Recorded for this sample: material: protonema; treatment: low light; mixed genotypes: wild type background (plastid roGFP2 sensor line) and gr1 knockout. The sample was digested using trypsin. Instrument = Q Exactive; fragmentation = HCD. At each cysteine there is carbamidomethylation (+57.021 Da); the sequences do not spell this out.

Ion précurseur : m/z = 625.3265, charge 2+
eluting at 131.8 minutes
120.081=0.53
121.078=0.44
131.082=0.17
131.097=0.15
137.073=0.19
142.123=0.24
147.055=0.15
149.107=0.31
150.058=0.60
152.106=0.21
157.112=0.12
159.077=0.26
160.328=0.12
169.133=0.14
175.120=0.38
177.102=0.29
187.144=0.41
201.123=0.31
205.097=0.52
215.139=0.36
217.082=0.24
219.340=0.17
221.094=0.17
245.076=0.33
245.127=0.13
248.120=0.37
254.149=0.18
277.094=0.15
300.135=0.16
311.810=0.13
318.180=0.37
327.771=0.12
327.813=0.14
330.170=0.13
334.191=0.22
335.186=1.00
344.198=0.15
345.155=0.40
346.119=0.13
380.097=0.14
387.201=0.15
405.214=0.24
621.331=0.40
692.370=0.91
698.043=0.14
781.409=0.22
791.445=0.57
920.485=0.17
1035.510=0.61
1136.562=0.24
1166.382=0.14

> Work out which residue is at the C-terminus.
Arginine, written R.

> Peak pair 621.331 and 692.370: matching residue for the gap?
The residue mass of alanine (A) is 71.037, which matches the gap of 71.039.

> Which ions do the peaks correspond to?
692.370 y6, 1035.510 y9, 791.445 y7, 120.081 imm(F), 187.144 a2, 621.331 y5, 175.120 y1, 215.139 b2, 1136.562 y10, 920.485 y8, 330.170 b3

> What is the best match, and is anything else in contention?
1) LTDEVAAEVFR - confident